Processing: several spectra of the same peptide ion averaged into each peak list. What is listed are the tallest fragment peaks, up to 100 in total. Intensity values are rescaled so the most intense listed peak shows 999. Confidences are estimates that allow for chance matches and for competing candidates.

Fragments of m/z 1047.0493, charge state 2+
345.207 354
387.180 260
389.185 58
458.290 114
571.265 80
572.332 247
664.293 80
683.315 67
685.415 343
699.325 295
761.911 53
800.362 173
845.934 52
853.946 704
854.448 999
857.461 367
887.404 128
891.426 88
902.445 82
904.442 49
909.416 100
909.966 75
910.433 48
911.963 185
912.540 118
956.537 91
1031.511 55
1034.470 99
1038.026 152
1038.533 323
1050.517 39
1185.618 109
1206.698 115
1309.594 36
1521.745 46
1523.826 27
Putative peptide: TGLDPSQTSFFQVLNIPTK - 99%
Mods: none; Calculated monoisotopic mass: 2092.0841 Da; Share of listed intensity explained: 76%; Taxon: Zea mays; Residues the ladder does not order: T1-D4, P5-S6, P17-K19
Fragment annotation: 345.21 is y3 | 387.18 is b4 | 458.29 is y4 | 571.27 is b6 | 572.33 is y5 | 685.42 is y6 | 699.33 is b7 | 761.91 is y13^2 | 800.36 is b8 | 853.95 is y15^2 | 854.45 is y15^2 M+1 | 887.40 is b9 | 902.45 is y16-H2O^2 | 912.54 is y8 | 1034.47 is b10 | 1038.03 is precursor-H2O^2 | 1038.53 is precursor-NH3^2 | 1206.70 is y10 | 1309.59 is b12 | 1521.75 is b14

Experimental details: The sample originates from Zea mays. Fragment ions were generated by CID.